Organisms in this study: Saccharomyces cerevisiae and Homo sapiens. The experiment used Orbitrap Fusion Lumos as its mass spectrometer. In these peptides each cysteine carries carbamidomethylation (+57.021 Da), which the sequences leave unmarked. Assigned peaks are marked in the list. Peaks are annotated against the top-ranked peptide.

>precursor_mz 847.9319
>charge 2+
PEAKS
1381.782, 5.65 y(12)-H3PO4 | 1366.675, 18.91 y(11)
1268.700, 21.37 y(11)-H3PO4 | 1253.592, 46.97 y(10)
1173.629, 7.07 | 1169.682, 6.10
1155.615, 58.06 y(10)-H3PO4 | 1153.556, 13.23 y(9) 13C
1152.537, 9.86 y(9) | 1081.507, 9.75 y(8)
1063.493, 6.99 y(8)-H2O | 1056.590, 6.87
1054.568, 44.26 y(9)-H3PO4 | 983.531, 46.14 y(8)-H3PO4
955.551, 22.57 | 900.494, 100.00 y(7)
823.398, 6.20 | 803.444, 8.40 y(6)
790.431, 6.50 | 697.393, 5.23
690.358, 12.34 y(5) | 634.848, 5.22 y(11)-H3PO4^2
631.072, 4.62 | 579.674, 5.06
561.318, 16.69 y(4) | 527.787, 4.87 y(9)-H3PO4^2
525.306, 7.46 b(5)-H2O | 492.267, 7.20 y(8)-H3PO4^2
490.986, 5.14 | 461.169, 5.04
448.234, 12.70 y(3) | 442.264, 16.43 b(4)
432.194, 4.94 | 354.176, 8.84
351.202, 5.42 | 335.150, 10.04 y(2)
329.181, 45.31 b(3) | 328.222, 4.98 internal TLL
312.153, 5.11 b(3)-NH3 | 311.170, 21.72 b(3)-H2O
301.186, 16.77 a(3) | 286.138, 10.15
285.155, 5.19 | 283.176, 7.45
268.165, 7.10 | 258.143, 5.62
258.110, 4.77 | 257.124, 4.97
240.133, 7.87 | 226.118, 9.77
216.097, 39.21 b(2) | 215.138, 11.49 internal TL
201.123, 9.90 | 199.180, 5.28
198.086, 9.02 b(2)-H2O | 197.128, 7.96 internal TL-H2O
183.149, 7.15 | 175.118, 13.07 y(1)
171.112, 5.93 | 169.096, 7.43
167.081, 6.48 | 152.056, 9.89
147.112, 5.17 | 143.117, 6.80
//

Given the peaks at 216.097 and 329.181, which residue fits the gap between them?
Measured gap 113.084 versus residue mass 113.084: a match to leucine or isoleucine (L/I).

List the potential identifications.
NTLLTAT[+79.9663]PIELICR 99%

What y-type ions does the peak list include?
y1, y2, y3, y4, y5, y6, y7, y8, y9, y10 and y11.

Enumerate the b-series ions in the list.
b2, b3 and b4.

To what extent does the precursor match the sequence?
Against the calculated m/z of 847.9310, the error is +1.1 ppm.

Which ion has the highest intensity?
The m/z 900.494 peak is y(7), meaning the last 7 residues (PIELICR), charge 1+.